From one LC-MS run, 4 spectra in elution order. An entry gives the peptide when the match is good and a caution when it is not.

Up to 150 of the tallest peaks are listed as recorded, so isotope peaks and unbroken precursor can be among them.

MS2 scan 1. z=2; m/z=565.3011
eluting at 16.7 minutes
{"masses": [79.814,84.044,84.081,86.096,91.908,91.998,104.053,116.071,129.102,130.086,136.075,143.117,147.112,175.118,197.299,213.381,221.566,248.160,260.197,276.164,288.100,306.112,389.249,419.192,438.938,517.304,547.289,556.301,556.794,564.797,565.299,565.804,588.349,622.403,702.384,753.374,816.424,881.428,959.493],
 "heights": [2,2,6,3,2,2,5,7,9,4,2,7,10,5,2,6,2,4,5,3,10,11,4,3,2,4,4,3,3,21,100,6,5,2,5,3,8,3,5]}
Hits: no reliable match
Observed mass: 1128.588 Da

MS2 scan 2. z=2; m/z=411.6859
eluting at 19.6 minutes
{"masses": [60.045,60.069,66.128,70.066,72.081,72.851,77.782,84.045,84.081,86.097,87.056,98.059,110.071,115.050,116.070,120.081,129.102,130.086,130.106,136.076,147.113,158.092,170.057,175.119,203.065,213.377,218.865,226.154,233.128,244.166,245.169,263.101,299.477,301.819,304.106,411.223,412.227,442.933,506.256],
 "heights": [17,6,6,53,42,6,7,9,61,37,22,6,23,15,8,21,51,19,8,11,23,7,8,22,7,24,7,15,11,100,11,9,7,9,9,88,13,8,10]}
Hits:
* GGSDFDPK (0.80)
* other (0.20)
Observed mass: 821.357 Da
Peak annotations: imm(S) at 60.045 | imm(P) at 70.066 | imm(K-NH3) at 84.081 | a2 at 87.056 | b2 at 115.050 | imm(F) at 120.081 | y1-H2O at 129.102 | y1-NH3 at 130.086 | y1-H2O M+1 at 130.106 | y1 at 147.113 | y2-H2O at 226.154 | y2 at 244.166 | y2 M+1 at 245.169 | y4 at 506.256

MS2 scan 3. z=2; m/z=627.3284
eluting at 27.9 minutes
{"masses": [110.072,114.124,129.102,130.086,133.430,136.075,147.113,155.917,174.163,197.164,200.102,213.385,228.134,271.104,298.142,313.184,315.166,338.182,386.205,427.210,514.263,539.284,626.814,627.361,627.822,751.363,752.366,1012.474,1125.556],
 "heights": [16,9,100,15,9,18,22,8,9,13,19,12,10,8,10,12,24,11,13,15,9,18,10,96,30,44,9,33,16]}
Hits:
* KIFNPDTGAYK (0.95)
Elemental formula: C58H88N14O17
Monoisotopic mass: 1252.6452 Da
Error: -2.3 ppm
Observed mass: 1252.642 Da
Peak annotations: y1-H2O at 129.102 | y1-NH3 at 130.086 | imm(Y) at 136.075 | y1 at 147.113 | y5 at 539.284 | y7 at 751.363 | y7 M+1 at 752.366 | y9 at 1012.474 | y10 at 1125.556

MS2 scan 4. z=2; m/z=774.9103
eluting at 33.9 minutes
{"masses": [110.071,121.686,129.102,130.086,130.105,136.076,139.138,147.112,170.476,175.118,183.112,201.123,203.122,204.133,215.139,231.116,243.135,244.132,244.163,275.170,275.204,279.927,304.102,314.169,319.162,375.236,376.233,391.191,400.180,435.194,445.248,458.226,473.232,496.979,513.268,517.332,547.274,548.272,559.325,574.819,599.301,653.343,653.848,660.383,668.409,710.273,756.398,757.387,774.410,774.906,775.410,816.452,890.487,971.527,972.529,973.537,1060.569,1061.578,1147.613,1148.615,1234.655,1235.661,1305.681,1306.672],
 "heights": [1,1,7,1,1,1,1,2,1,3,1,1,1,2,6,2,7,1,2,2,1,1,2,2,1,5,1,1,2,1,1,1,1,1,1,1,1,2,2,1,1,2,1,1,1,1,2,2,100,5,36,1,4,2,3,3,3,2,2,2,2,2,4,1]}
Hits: no peptide assigned
Observed mass: 1547.806 Da

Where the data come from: Species of origin: Maribacter sp. MAR_2009_72. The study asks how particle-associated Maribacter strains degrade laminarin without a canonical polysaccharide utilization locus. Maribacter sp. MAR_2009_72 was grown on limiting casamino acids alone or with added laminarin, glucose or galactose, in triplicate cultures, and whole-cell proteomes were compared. Sample details: strain: MAR_2009_72 (DSM 29384); material: cells; medium: HaHa_100V with 0.3 g/L casamino acids; treatment: galactose; dose: 2 g/L; time: harvest at OD600 0.25. The digestion used trypsin. The instrument in this experiment was Q Exactive HF; ions were fragmented by HCD.